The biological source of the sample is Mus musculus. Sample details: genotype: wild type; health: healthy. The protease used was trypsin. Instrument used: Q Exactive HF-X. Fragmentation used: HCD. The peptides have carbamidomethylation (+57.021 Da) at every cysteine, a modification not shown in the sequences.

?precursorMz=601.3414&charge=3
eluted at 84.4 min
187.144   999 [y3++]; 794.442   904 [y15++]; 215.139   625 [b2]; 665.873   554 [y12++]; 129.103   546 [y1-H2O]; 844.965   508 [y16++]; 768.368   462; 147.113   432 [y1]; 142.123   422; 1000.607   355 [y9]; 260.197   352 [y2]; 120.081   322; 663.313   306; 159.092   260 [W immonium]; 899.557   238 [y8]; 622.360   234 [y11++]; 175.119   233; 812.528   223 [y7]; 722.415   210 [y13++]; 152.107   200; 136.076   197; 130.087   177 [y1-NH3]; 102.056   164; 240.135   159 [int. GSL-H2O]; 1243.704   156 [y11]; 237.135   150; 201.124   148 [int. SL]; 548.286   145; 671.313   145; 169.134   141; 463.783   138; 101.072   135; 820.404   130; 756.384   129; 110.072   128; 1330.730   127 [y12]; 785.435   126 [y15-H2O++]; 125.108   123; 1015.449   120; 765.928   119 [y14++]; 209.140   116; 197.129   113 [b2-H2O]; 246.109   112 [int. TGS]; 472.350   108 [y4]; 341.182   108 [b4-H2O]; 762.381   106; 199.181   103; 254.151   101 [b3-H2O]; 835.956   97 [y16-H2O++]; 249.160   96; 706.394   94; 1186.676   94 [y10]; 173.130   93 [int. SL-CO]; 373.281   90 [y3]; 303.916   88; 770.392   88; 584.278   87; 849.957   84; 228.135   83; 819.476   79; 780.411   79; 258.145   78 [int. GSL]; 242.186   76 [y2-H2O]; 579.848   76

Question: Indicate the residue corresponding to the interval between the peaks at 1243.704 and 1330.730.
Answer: For a gap of 87.026, the match is serine (S), with residue mass 87.032.

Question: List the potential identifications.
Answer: LTGSLSGWTSPKDVILK 99%

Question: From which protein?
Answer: Aconitate hydratase, mitochondrial (Aco2, Q99KI0), residues 234 to 250.

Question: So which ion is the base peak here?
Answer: For m/z 187.144, the assignment is y3++: the last 3 residues (ILK), charge 2+.

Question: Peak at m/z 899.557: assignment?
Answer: mz=899.557; ion=y8; description=the last 8 residues (SPKDVILK), charge 1+